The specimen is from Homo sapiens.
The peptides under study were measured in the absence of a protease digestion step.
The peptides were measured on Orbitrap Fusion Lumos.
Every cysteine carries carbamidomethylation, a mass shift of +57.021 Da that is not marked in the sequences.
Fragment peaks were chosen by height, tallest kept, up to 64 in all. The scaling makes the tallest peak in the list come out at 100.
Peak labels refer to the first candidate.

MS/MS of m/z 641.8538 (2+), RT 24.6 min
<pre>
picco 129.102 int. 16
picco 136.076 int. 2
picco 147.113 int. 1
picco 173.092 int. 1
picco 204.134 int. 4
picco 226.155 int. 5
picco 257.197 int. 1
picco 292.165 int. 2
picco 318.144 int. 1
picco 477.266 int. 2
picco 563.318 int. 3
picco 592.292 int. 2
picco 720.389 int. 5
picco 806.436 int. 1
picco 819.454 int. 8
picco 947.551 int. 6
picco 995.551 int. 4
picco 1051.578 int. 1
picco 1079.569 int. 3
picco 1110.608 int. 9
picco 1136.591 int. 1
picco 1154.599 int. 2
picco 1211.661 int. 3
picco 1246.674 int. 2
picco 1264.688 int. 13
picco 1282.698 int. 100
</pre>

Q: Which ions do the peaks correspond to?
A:
| m/z | ion |
|---|---|
| 1282.698 | precursor |
| 129.102 | y(1)-18 |
| 1110.608 | y(10) |
| 819.454 | y(8) |
| 947.551 | y(9) |
| 720.389 | y(7) |
| 204.134 | y(2) |
| 1211.661 | y(11) |
| 1079.569 | b(10) |
| 563.318 | b(5) |
| 477.266 | y(5) |
| 136.076 | Y immonium |
| 592.292 | y(6) |
| 1136.591 | b(11) |
| 1051.578 | a(10) |
| 806.436 | b(7) |
| 318.144 | b(3)-18 |
| 147.113 | y(1) |
| 173.092 | b(2) |

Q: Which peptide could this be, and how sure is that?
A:
1. ATYKVKDSSVGK [0.99]

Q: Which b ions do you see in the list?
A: b2, b5, b7, b10 and b11.

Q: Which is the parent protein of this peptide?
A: Protein AF1q (MLLT11, Q13015), residues 36 to 47.

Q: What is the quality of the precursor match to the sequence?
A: The mass error is +0.1 ppm, as the calculated m/z is 641.8537.

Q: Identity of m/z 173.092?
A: It is b(2) at m/z 173.092: the first 2 residues (AT), charge 1+.